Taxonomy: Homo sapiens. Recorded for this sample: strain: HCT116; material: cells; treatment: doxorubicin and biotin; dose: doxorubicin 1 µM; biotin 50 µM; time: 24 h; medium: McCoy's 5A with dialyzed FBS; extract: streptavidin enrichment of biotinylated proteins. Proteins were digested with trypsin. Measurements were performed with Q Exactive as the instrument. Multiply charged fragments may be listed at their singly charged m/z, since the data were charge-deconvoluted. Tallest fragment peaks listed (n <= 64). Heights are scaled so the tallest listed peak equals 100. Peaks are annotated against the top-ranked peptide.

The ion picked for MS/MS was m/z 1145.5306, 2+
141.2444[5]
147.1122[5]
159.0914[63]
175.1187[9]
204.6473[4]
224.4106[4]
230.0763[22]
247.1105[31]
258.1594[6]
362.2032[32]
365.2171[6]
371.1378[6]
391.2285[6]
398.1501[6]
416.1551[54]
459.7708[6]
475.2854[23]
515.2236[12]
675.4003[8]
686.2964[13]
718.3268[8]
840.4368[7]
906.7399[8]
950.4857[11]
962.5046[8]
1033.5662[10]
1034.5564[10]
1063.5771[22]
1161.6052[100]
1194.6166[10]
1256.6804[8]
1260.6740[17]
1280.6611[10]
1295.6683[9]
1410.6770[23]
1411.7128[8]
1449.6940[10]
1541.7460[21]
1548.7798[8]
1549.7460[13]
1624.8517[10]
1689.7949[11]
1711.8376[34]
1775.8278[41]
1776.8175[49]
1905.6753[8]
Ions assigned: y1 +K 147.1122 | y4 +GSA 362.2032 | y5 +L 475.2854 | y7 +SI 675.4003 | y9 +QM(ox) 950.4857 | y10 +L 1063.5771 | y11 +M 1194.6166 | y12 +T 1295.6683 | y16 1775.8278 | b2 +DN 230.0763 | b3 +W 416.1551 | b4 +V 515.2236 | y16-CH4SO 1711.8376 | imm W 159.0914 | y16+i 1776.8175
Best match: DNWVSFMDTMLQM(ox)SILGSAK (99%)
Mods: oxidation on M13
Elemental formula: C99H156N24O32S3
Theoretical neutral mass: 2289.0480 Da
Mass error: -0.6 ppm
Explained intensity: 50%
Protein match: Fatty acid synthase (FASN, P49327)
Precursor neutral mass: 2289.047 Da
Residues the ladder does not order: D1-N2, S5-D8, Q12-M13, S14-I15, G17-A19